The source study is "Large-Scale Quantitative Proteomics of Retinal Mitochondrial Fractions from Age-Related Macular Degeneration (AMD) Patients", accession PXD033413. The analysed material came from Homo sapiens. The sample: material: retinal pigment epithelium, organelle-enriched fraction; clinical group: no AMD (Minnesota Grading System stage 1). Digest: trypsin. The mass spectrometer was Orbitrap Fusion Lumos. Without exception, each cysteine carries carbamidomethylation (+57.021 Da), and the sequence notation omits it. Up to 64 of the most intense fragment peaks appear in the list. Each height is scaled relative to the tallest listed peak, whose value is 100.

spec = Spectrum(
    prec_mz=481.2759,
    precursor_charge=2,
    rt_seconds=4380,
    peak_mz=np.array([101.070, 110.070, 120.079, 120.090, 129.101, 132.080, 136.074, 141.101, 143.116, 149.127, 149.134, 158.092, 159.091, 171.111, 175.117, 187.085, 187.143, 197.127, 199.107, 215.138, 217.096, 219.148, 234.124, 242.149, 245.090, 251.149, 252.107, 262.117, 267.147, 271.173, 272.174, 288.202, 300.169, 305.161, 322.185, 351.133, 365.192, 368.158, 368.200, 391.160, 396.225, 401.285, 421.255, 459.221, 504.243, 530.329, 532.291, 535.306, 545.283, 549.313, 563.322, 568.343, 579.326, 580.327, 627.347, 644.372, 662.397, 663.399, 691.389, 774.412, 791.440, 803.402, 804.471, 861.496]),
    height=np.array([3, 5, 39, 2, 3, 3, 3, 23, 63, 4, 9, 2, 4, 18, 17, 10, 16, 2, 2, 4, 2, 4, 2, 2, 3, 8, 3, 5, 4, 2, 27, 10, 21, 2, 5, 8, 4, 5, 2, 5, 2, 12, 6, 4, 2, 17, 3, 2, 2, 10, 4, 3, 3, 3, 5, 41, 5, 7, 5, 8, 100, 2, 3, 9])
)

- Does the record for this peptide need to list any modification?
  No reportable modification.

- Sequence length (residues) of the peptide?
  It has 8 residues.

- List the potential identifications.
  1. AVFNEILR, 99%

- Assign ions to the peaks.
  y_1 at 175.117; y_2 at 288.202; y_3 at 401.285; y_4 at 530.329; y_5 at 644.372; y_6 at 791.440; y_6++ at 396.225; b_2 at 171.111; y_1-NH3 at 158.092; y_2-NH3 at 271.173; y_5-NH3 at 627.347; y_6-NH3 at 774.412; b_3-H2O at 300.169; a_2 at 143.116; int. FN-CO at 234.124; int. FN at 262.117; int. FNE at 391.160; int. FNEI at 504.243; imm(F) at 120.079

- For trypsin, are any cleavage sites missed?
  Missed sites: 0.

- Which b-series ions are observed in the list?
  b2.